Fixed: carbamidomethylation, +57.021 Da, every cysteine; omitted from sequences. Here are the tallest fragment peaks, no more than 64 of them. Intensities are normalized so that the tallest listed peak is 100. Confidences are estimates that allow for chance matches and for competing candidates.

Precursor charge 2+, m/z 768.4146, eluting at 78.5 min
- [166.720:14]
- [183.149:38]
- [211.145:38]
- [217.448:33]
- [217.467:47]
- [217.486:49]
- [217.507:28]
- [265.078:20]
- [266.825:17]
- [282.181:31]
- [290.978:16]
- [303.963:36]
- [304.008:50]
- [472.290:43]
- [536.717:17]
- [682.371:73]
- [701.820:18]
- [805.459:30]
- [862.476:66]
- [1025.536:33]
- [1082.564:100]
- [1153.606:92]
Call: ATPLAGYGYGLPISR (secure)
Chemical formula: C71H110N18O20
Intensity explained: 61%
Bonds covered: 7 of 14
Source protein: Protein-serine/threonine kinase (pdk1, E7F3U3)
Residues: 318-332
Neutral mass: 1534.815 Da
Peak labels:
472.29: y4
805.46: y7 +YGL
862.48: y8 +G
1025.54: y9 +Y
1082.56: y10 +G
1153.61: y11 +A
682.37: y13++ +PL
183.15: PL-CO internal
211.15: PL internal
282.18: PLA internal

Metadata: The sample was taken from Danio rerio. Sample conditions: material: photoreceptor outer segments (retina); genotype: wild type sibling; time: adult, 5 months; extract: sucrose gradient enriched outer segments. The protease here was trypsin. Instrument used: Q Exactive HF. Fragmentation used: HCD.